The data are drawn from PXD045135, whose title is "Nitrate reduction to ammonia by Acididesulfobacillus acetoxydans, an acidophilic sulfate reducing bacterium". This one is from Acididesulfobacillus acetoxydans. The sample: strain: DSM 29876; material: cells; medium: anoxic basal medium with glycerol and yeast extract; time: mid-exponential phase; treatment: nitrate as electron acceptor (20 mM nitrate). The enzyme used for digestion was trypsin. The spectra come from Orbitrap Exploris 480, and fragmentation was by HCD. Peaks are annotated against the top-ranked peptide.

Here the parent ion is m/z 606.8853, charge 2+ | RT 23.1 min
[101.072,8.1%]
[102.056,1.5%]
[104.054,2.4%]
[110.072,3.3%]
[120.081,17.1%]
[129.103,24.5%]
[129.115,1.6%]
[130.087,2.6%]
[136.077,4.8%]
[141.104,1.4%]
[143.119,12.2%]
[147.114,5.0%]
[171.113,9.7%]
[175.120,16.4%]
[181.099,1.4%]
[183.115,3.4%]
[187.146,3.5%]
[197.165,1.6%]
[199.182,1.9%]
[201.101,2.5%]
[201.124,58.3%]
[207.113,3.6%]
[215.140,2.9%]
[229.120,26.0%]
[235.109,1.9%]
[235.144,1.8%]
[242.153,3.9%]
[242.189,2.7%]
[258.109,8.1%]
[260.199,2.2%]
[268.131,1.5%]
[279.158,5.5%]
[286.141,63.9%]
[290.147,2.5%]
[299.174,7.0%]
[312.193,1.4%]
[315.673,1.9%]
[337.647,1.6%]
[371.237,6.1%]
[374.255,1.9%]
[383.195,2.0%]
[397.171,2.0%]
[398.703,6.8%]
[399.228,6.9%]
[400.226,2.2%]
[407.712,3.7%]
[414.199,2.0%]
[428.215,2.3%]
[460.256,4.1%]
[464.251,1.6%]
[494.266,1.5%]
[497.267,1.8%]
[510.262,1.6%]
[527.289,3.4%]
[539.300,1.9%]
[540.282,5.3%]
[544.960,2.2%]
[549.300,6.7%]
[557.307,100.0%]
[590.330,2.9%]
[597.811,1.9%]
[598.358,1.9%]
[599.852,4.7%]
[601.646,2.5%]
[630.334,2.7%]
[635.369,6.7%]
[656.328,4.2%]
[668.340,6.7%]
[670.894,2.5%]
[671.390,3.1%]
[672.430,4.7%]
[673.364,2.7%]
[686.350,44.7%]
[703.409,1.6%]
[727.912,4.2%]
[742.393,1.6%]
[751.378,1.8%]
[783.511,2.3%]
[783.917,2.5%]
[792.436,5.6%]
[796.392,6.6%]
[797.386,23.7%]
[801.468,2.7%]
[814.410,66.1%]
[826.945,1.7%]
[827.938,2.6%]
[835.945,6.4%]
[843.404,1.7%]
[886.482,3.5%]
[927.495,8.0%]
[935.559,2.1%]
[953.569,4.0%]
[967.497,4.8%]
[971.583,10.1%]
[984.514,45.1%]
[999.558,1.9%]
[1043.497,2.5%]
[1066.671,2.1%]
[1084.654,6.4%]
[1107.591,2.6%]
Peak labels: 147.114: y1 +K; 260.199: y2 +L; 672.430: y6; 801.468: y7 +E; 971.583: y9 +GL; 1084.654: y10 +L; 242.189: b2 +KL; 953.569: b9; 1066.671: b10 +L; 129.103: y1-H2O; 130.087: y1-NH3; 935.559: b9-H2O; 598.358: precursor-NH3^2; 102.056: Imm-E
Peptide call: KLGLEPLTTLK
Assignment confidence: good
Mods: none | Formula: C56H101N13O16 | Calculated mass: 1211.7489 Da | Precursor mass error: +5.9 ppm | Explained intensity: 9% | Bond coverage: 6 of 10 | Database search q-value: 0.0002 | Protein: GTP diphosphokinase (DEACI_2374, A0A8S0XXG4) | Protein positions: 496-506 | Observed mass: 1211.756 Da
Probable co-eluting peptide: TIINVGVGDAVR/2 at m/z 607.35, with 175.120: y1; 215.140: b2; 460.256: y4; 673.364: y7; 886.482: y9; 999.558: y10